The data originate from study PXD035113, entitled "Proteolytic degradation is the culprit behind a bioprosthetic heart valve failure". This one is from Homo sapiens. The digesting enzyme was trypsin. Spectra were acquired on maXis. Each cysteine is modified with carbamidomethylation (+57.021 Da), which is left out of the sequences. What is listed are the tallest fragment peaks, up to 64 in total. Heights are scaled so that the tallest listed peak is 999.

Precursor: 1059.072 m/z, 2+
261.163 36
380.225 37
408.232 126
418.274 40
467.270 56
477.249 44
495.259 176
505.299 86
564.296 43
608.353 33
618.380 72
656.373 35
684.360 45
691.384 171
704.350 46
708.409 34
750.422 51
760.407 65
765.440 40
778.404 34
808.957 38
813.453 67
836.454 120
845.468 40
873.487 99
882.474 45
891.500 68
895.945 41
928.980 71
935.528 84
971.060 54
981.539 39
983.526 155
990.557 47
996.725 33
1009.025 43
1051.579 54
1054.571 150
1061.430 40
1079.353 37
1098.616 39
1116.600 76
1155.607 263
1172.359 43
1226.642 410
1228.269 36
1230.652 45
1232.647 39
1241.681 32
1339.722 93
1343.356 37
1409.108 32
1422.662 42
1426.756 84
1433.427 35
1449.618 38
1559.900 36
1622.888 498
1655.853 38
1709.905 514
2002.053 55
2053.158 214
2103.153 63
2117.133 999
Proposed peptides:
* IFFSPVSIATAFAM[+15.9949]LSLGTK 99%
PTMs: oxidation on M14; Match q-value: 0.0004; From protein: Alpha-1-antitrypsin (SERPINA1, P01009); Protein positions: 74-93; Organism: Homo sapiens; Cleavage: one end was not made by the enzyme; Order not fixed by the main ion series: I1-F2, P5-V6, A13-M14, L17-K20
Fragment annotation: 2117.133: prec+; 1709.905: y17+; 1622.888: y16+; 1226.642: y12+; 1155.607: y11+; 495.259: b4+; 691.384: b6+; 983.526: y9+; 1054.571: y10+; 408.232: b3+; 836.454: y8+; 873.487: b8-H2O+; 1339.722: y13+; 505.299: y5+; 1426.756: y14+; 1116.600: b11-H2O+; 618.380: y6+; 928.980: y18++; 891.500: b8+; 760.407: b7-H2O+; 750.422: a7+; 990.557: y10-CH4SO+; 477.249: b4-H2O+; 418.274: y4+; 261.163: b2+; 778.404: b7+